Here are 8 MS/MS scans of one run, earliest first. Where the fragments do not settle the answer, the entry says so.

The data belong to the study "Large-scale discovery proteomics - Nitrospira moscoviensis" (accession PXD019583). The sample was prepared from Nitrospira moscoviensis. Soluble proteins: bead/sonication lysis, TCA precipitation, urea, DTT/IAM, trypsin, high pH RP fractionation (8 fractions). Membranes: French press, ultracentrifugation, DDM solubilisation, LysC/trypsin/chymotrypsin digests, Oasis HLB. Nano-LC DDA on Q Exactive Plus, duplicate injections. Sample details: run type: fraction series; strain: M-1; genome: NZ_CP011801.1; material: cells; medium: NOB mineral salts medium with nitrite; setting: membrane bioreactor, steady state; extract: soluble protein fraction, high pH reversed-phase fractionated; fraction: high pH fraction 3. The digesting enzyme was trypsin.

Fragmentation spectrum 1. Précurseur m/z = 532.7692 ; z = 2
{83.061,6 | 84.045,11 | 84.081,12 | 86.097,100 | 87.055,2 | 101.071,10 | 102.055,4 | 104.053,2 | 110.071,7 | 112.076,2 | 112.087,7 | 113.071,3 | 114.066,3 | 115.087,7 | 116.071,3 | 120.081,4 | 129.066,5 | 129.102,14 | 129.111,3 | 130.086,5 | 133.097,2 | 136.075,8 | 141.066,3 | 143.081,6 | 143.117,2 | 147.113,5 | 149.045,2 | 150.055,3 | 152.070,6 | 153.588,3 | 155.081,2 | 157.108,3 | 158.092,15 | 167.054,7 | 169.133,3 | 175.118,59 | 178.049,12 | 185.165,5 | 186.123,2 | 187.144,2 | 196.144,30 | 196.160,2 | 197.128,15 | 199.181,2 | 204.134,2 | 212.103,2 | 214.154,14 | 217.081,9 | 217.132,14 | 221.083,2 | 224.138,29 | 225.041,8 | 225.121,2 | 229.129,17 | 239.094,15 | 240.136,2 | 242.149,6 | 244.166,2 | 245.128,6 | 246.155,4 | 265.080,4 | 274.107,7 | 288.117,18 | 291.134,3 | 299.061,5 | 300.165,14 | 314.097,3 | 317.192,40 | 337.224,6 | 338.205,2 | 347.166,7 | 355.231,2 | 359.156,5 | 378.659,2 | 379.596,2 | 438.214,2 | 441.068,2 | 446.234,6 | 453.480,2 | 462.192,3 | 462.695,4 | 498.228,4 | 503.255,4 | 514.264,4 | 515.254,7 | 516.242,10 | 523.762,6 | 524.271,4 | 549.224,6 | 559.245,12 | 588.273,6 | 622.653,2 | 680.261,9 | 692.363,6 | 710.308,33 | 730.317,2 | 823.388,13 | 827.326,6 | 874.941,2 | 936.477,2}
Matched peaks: imm E-H2O (84.05) | imm L/I (86.10) | a1 (101.07) | imm E (102.06) | imm R-NH3 (112.09) | imm Y (136.08) | y1-H2O (157.11) | y1-NH3 (158.09) | y1 (175.12) | a2 (214.15) | b2-H2O (224.14) | b2-NH3 (225.12) | b2 (242.15) | prec-H2O^2 (523.76) | b5-H2O (559.25) | y7 (823.39) | y8 (936.48)
Match: QLYGDAIER
Confidence in the match: 0.85
Alternative assignments: none found
Precursor error: -5.6 ppm

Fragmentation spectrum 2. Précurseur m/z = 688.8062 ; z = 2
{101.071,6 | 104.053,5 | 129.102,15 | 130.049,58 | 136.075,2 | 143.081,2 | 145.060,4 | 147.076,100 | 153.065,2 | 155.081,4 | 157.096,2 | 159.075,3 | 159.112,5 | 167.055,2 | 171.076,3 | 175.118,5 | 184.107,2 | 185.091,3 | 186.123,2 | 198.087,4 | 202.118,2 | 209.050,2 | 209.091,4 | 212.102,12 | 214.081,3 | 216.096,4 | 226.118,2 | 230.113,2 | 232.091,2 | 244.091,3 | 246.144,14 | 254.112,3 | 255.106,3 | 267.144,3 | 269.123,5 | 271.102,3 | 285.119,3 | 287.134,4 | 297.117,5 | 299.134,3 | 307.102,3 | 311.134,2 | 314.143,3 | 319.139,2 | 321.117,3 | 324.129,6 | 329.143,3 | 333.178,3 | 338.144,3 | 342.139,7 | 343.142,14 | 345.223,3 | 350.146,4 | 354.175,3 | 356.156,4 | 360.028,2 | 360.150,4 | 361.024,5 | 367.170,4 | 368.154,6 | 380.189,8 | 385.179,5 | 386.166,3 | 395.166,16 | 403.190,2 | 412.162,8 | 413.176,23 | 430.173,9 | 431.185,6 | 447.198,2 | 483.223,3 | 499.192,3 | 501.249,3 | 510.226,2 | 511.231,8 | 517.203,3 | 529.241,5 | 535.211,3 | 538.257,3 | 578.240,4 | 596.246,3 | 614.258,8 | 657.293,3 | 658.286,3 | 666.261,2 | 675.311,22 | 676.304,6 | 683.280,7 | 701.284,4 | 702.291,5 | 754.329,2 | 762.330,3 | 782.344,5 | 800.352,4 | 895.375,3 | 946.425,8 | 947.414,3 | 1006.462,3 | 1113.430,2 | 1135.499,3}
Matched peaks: imm Q (101.07) | imm M (104.05) | y1-NH3 (130.05) | internal AA (143.08) | b2 (145.06) | y1 (147.08) | internal PG (155.08) | internal PS-CO (157.10) | internal SA (159.08) | internal PS (185.09) | internal GSA-H2O (198.09) | internal PGG (212.10) | internal SGS-H2O (214.08) | internal GSA (216.10) | internal SAA (230.11) | internal SGS (232.09) | y2 (246.14) | b4-H2O (271.10) | internal GSAA (287.13) | internal SPGG (299.13) | internal SSPG (329.14) | y3 (333.18) | b5-H2O (342.14) | internal PGGM (343.14) | b5 (360.15) | a6 (403.19) | b6-H2O (413.18) | internal PGGMS (430.17) | b6 (431.19) | b7-H2O (510.23) | internal PGGMSV (529.24) | y7-H2O (657.29) | y7-NH3 (658.29) | y7 (675.31) | y10 (946.43)
Match: GSGSAAPSSPGGMSVQ
Confidence in the match: 0.98
Alternative assignments: none found
Precursor error: -4.3 ppm

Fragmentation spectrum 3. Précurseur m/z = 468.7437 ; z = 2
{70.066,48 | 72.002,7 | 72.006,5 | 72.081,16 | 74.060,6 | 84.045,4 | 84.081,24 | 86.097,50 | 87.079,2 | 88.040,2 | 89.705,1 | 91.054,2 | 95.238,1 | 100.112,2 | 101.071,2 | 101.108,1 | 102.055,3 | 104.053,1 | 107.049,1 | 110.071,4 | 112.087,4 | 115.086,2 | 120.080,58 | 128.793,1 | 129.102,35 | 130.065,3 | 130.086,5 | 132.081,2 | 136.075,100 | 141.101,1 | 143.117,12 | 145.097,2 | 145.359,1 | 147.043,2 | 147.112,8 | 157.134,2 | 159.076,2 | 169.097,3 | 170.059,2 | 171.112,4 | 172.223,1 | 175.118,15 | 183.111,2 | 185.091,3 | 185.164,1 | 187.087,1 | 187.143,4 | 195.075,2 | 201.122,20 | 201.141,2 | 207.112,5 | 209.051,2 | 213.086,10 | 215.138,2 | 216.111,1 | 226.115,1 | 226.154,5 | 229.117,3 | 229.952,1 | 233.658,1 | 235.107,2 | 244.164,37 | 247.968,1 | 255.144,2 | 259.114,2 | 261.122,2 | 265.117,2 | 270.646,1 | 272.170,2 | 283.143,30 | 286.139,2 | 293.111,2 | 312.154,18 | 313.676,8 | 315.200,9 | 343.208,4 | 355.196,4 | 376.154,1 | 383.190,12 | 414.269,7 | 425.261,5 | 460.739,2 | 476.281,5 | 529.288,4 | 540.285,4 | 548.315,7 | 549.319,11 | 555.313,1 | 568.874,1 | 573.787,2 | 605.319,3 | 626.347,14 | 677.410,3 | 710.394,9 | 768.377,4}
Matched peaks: imm P (70.07) | imm V (72.08) | imm K-NH3 (84.08) | imm D (88.04) | imm K (101.11) | imm F (120.08) | y1-H2O (129.10) | y1-NH3 (130.09) | imm Y (136.08) | internal AP-CO (141.10) | internal VA-CO (143.12) | y1 (147.11) | internal AP (169.10) | internal VA (171.11) | internal PD-CO (185.09) | internal PD (213.09) | y2-H2O (226.15) | y2 (244.16) | internal YP (261.12) | a2 (283.14) | internal DVA (286.14) | internal PDV (312.15) | y6^2 (313.68) | y3 (315.20) | internal PDVA (383.19) | y4 (414.27) | y5 (529.29) | y6 (626.35)
Match: FYPDVAPK
Confidence in the match: 0.99
Alternative assignments: none found
Precursor error: -2.6 ppm

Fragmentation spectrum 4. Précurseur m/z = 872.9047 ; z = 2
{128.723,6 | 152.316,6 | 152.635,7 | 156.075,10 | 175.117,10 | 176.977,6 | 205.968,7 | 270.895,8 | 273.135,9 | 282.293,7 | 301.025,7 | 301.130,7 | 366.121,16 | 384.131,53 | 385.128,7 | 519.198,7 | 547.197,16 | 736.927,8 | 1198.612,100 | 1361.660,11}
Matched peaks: y1 (175.12) | internal HY-CO (273.14) | internal HY (301.13) | b3-H2O (366.12) | b3 (384.13) | a4 (519.20) | b4 (547.20) | y11 (1198.61) | y12 (1361.66)
Match: MDHYPVQLSGGEQQR
Confidence in the match: 0.60
Alternative assignments: none found

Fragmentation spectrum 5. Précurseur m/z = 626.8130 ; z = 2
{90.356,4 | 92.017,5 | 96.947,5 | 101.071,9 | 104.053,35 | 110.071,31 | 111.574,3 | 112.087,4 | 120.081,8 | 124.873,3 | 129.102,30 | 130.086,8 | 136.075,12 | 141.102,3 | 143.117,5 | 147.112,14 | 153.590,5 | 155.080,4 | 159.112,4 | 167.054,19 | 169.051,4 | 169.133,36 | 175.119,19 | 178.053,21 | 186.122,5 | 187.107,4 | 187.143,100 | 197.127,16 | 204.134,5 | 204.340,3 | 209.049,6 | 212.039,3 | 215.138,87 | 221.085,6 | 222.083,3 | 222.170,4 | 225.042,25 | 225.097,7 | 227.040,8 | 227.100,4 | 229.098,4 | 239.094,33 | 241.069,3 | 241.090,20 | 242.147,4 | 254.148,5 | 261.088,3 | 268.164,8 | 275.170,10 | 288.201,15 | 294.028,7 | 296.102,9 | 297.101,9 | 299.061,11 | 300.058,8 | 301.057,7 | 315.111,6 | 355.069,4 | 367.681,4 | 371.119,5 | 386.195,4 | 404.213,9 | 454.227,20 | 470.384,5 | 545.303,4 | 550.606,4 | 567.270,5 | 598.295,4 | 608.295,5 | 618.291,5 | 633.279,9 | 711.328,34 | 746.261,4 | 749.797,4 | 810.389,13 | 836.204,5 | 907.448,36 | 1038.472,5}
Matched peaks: imm M (104.05) | y1-H2O (129.10) | y1-NH3 (130.09) | imm Y (136.08) | y1 (147.11) | y2-H2O (186.12) | y2-NH3 (187.11) | a2 (187.14) | b2-H2O (197.13) | y2 (204.13) | b2 (215.14) | internal MP (229.10) | internal PVG (254.15) | y3 (275.17) | y4 (404.21) | y9^2 (454.23) | y5 (567.27) | y7 (711.33) | y8 (810.39) | y9 (907.45)
Match: TLMPVGSYEAGK
Confidence in the match: 0.99
Alternative assignments: none found
Precursor error: -4.4 ppm

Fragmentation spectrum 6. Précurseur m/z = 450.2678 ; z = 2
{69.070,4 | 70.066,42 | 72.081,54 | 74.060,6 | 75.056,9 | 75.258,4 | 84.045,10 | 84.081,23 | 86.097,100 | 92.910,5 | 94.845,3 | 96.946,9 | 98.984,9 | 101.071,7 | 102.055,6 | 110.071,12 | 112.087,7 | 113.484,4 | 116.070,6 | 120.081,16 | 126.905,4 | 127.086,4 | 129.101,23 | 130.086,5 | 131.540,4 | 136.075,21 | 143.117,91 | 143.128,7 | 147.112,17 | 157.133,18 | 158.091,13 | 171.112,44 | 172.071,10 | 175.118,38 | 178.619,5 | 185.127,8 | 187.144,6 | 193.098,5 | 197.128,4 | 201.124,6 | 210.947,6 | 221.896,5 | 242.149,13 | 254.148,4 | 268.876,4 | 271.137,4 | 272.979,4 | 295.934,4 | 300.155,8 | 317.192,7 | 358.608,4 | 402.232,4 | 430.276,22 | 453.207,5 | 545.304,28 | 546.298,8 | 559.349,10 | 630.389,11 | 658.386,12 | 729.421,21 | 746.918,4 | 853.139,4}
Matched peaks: imm L/I (86.10) | imm R-NH3 (112.09) | a2 (143.12) | internal IA-CO (157.13) | y1-NH3 (158.09) | b2 (171.11) | y1 (175.12) | internal IA (185.13) | b3 (242.15) | internal ALD (300.16) | y3 (317.19) | y4 (430.28) | y5 (545.30) | y6 (658.39) | y7 (729.42)
Match: GIALDLAAR
Confidence in the match: 0.99
Alternative assignments: none found
Precursor error: -2.9 ppm

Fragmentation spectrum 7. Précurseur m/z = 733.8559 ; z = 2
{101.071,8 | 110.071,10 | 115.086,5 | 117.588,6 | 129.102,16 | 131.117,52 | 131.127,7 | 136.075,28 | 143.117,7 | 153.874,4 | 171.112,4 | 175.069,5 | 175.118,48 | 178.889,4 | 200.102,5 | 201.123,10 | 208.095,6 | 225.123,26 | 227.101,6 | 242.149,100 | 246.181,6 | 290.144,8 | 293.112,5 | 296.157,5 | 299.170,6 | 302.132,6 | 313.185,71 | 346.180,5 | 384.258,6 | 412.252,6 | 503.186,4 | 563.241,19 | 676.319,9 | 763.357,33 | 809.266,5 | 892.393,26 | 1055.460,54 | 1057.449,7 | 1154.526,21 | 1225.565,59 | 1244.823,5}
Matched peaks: imm Q (101.07) | imm Y (136.08) | internal AV-CO (143.12) | internal AV (171.11) | y1 (175.12) | internal QA (200.10) | internal SL (201.12) | b2-NH3 (225.12) | b2 (242.15) | y2 (290.14) | internal YE (293.11) | b3-NH3 (296.16) | internal QAV (299.17) | b3 (313.19) | a4 (384.26) | b4 (412.25) | y5 (563.24) | y6 (676.32) | y7 (763.36) | y8 (892.39) | y9 (1055.46) | y10 (1154.53) | y11 (1225.57)
Match: LQAVYESLGSEDR
Confidence in the match: 0.99
Alternative assignments: none found
Precursor error: -5.2 ppm

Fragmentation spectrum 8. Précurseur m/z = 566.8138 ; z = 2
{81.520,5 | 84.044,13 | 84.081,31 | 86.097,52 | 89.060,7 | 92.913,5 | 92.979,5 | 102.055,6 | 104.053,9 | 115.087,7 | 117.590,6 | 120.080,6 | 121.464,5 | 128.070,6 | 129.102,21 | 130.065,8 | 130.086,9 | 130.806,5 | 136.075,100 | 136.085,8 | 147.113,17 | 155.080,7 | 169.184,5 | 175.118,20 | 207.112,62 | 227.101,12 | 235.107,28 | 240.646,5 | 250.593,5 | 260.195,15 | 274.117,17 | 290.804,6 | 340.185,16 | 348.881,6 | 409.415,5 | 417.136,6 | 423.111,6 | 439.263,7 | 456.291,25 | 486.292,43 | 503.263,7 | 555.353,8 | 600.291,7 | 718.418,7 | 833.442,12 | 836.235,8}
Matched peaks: imm E-H2O (84.04) | imm K-NH3 (84.08) | imm L/I (86.10) | imm E (102.06) | y1-H2O (129.10) | y1-NH3 (130.09) | imm Y (136.08) | y1 (147.11) | a2 (207.11) | internal PE (227.10) | b2 (235.11) | y2 (260.20) | internal IPE (340.19) | y4 (486.29)
Match: AYADLIPELK
Confidence in the match: 0.90
Alternative assignments: none found
Precursor error: -4.0 ppm